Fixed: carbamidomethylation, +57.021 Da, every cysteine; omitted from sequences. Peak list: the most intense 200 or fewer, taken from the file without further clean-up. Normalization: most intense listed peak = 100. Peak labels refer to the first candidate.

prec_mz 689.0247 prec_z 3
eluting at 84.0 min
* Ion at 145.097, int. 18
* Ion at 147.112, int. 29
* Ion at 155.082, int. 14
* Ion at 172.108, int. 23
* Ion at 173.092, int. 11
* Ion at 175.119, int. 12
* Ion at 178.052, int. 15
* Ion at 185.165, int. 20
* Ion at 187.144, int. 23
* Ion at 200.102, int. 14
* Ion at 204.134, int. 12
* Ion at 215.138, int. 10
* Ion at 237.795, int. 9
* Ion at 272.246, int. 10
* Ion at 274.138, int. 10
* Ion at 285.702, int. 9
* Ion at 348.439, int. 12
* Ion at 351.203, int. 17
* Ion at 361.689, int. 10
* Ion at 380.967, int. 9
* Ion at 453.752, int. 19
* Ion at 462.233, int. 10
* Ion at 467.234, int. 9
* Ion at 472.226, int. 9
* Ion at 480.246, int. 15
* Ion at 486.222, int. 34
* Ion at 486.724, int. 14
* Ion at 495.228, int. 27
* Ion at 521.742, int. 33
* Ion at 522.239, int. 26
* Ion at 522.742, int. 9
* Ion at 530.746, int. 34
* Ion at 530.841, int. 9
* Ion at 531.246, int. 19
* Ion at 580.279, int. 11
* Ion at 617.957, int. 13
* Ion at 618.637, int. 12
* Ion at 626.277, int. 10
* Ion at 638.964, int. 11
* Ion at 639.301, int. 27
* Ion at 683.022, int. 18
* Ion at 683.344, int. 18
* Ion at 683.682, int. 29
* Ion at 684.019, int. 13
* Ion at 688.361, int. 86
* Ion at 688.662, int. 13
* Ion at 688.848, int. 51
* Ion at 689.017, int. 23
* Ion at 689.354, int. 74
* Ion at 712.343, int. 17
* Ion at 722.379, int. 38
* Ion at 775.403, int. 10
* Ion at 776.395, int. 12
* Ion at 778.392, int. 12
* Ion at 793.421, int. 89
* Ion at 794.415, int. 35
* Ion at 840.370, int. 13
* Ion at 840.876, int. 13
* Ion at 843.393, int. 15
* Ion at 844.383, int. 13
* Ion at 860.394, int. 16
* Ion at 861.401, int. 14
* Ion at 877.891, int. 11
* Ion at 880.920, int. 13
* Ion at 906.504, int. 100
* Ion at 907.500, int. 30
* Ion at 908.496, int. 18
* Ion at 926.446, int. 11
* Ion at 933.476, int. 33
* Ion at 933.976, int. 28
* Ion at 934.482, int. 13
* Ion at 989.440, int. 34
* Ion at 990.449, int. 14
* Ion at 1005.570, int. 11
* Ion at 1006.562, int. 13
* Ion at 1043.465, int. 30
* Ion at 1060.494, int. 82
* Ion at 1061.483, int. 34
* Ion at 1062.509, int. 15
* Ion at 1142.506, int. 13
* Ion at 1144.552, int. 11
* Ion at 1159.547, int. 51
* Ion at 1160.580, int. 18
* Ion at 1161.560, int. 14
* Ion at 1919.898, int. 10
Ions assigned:
906.504  y8
793.421  y7
1060.494  b9
1159.547  b10
722.379  y6
486.222  b8-H2O 2+
530.746  b9 2+
989.440  b8
521.742  b9-H2O 2+
933.476  y16 2+
1043.465  b9-NH3
907.500  y8 M+1
683.682  precursor-NH3 3+ M+1
147.112  y1
933.976  y16 2+ M+1
495.228  b8 2+
522.239  b9-H2O 2+ M+1
689.017  precursor 3+
172.108  a2
531.246  b9 2+ M+1
453.752  y8 2+
683.344  precursor-NH3 3+
683.022  precursor-H2O 3+
908.496  y8 M+2
351.203  y3
712.343  b6-NH3
860.394  b7
480.246  y4
843.393  b7-NH3
861.401  b7 M+1
200.102  b2
990.449  b8 M+1
486.724  b8-H2O 2+ M+1
1142.506  b10-NH3
684.019  precursor-NH3 3+ M+2
934.482  y16 2+ M+2
776.395  y7-NH3
204.134  y2
580.279  b10 2+
1005.570  y9
462.233  y4-H2O
361.689  y6 2+
775.403  y7-H2O
522.742  b9-H2O 2+ M+2
Shortlist:
#1 QAPRFEMEAVLANKEFGK: 99%
Mods: none | Theoretical neutral mass: 2064.0462 Da | Explained intensity: 60% | Source protein: 2-cys peroxiredoxin (BATR1942_04875, A0ABM5LVR2) | Protein's organism: Bacillus atrophaeus

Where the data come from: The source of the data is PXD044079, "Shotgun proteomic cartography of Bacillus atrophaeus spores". In terms of species, the sample is from Bacillus atrophaeus ATCC 9372. Experimental condition: strain: ATCC 9372; material: spores; extract: SDS-PAGE single band, trypsin digest. Proteins were cut into peptides with trypsin. Source instrument: Q Exactive HF.